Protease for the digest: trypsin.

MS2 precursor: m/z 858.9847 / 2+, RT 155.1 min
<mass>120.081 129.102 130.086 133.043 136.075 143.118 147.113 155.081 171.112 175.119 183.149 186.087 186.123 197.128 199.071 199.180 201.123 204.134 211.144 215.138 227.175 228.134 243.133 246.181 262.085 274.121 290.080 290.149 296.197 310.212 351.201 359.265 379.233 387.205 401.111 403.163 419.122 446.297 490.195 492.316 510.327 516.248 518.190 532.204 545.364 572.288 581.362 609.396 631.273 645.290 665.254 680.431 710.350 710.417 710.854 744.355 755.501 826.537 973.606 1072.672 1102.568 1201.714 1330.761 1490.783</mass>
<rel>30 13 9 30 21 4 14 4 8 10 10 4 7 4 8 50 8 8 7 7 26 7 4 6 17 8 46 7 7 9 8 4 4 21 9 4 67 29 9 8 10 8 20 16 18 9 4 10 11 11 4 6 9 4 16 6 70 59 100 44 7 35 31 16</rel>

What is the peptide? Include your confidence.
IIC(+57.02)EEVFAPIVSLVK, 99%

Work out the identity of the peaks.
120.081 → Imm-F
129.102 → y1-H2O+
130.086 → y1-NH3+
133.043 → Imm-C(cam)
147.113 → y1+
183.149 → internal PI-CO
199.180 → a2+
201.123 → internal SL
211.144 → internal PI
227.175 → b2+
246.181 → y2+
262.085 → internal C(+57.02)E-CO
274.121 → internal IC(+57.02)
290.080 → internal C(+57.02)E
310.212 → internal PIV
359.265 → y3+
387.205 → b3+
401.111 → internal C(+57.02)EE-H2O
403.163 → internal IC(+57.02)E
419.122 → internal C(+57.02)EE
446.297 → y4+
510.327 → internal PIVSL
516.248 → b4+
518.190 → internal C(+57.02)EEV
532.204 → internal IC(+57.02)EE
545.364 → y5+
609.396 → internal PIVSLV
645.290 → b5+
744.355 → b6+
755.501 → y7+
826.537 → y8+
973.606 → y9+
1072.672 → y10+
1201.714 → y11+
1330.761 → y12+
1490.783 → y13+

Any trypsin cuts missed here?
Zero missed sites.

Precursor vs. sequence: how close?
Error +1.0 ppm vs. calculated m/z 858.9839.